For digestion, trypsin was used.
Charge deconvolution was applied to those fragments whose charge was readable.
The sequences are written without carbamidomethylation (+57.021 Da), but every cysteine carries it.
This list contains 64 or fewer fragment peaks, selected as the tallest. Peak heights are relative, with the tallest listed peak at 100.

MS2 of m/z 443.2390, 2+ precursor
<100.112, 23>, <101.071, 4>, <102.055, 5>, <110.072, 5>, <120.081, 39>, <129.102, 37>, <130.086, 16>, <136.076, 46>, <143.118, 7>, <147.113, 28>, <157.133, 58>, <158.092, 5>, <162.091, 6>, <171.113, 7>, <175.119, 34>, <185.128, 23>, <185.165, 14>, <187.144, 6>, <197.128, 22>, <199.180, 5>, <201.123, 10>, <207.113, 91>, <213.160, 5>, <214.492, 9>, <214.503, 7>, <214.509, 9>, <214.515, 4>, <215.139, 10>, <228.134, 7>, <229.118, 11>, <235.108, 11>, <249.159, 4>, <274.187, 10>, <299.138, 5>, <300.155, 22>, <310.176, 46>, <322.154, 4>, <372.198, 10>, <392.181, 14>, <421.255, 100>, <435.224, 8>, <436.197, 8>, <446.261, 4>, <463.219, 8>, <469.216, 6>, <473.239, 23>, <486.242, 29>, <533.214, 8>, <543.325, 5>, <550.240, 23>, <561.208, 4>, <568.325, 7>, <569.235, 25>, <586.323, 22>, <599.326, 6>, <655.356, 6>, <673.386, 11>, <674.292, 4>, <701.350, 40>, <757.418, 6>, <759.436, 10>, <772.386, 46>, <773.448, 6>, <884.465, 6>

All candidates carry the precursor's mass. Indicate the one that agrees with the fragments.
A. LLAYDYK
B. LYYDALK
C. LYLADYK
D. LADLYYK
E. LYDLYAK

Pick D, LADLYYK.

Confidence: 0.99
Fragment assignments: 147.113 [y1], 310.176 [y2], 473.239 [y3], 586.323 [y4], 701.350 [y5], 772.386 [y6], 185.128 [b2], 300.155 [b3], 129.102 [y1-H2O], 130.086 [y1-NH3], 157.133 [a2], 392.181 [int(DLY)], 463.219 [int(ADLY)], 136.076 [immonium Y]